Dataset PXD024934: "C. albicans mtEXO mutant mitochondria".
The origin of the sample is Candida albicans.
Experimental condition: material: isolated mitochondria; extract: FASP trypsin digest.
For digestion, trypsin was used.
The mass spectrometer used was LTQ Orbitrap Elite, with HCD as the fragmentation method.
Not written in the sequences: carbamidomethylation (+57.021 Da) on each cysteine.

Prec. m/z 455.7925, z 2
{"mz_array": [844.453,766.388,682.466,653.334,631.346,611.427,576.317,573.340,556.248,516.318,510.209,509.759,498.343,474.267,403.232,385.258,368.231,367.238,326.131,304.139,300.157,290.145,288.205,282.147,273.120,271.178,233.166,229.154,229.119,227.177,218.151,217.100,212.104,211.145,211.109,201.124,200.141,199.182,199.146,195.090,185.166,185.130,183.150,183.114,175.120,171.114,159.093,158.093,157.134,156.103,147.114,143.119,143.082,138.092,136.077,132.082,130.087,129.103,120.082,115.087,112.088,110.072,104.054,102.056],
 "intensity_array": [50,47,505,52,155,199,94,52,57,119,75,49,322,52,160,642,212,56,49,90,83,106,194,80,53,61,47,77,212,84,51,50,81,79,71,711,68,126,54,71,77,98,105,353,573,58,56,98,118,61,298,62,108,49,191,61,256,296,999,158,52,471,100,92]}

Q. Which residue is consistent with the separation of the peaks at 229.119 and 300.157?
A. The gap equals 71.038 and corresponds to alanine (A), which has a residue mass of 71.037.

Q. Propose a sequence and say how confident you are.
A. EVALIPLR (prob. 99%)

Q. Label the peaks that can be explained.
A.
| m/z | ion |
|---|---|
| 201.124 | a2+ |
| 385.258 | y3+ |
| 175.120 | y1+ |
| 682.466 | y6+ |
| 498.343 | y4+ |
| 229.119 | b2+ |
| 368.231 | y3-NH3+ |
| 611.427 | y5+ |
| 288.205 | y2+ |
| 158.093 | y1-NH3+ |
| 102.056 | a1+ |
| 300.157 | b3+ |
| 282.147 | b3-H2O+ |
| 211.109 | b2-H2O+ |
| 271.178 | y2-NH3+ |
| 112.088 | imm(R-NH3) |

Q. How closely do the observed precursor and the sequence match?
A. The expected m/z is 455.7897, making the error +6.2 ppm.

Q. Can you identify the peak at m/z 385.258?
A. Ion y3+ is the peak at m/z 385.258: the last 3 residues (PLR), charge 1+.